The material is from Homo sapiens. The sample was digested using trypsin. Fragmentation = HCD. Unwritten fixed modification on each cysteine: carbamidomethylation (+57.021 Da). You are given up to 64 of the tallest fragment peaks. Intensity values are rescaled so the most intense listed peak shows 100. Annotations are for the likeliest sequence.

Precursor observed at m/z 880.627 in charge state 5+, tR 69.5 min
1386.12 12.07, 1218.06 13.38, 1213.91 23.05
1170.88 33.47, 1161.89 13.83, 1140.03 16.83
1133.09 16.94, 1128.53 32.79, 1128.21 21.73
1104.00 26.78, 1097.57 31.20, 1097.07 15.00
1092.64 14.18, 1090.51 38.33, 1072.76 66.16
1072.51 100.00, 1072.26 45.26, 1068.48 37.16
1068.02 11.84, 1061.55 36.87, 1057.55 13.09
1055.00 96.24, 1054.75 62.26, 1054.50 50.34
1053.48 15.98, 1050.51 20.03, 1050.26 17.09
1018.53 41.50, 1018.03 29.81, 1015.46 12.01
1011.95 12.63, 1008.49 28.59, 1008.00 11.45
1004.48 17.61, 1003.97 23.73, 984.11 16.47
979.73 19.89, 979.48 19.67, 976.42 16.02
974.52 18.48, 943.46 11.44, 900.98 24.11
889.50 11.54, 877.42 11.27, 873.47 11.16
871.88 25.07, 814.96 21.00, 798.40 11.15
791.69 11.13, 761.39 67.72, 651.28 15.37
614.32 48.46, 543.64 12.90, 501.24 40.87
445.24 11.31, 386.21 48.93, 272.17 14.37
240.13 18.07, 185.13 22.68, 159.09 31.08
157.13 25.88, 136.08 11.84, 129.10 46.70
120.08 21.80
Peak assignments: y(2) = 272.17; y(3) = 386.21; y(4) = 501.24; y(5) = 614.32; y(6) = 761.39; y(7) = 889.50; y(7)++ = 445.24; y(8) = 1018.53; y(13)++ = 814.96; y(13)+++ = 543.64; y(15)++ = 900.98; y(16)++ = 974.52; y(17)++ = 1018.03; y(18)++ = 1061.55; y(19)++ = 1097.07; y(21)+++ = 798.40; b(2) = 185.13; b(17)++ = 1003.97; b(18)++ = 1068.48; b(19)++ = 1104.00; b(25)++ = 1386.12; b(31)+++ = 1170.88; b(22)-NH3++ = 1218.06; a(2) = 157.13; F immonium = 120.08; W immonium = 159.09; y(19)++ iso1 = 1097.57
Sequences that fit:
1. IAWDDEETRDGFRLSSQEAASSFGDDRLLIEKFIDNPR (prob. 90%)
Modified residues: none
Chemical formula: C191H292N54O66
Calculated mass: 4398.1153 Da
Matched intensity: 42%
Bonds covered: 16 of 37
From protein: Propionyl-CoA carboxylase alpha chain, mitochondrial (PCCA, P05165)
Location: 231-268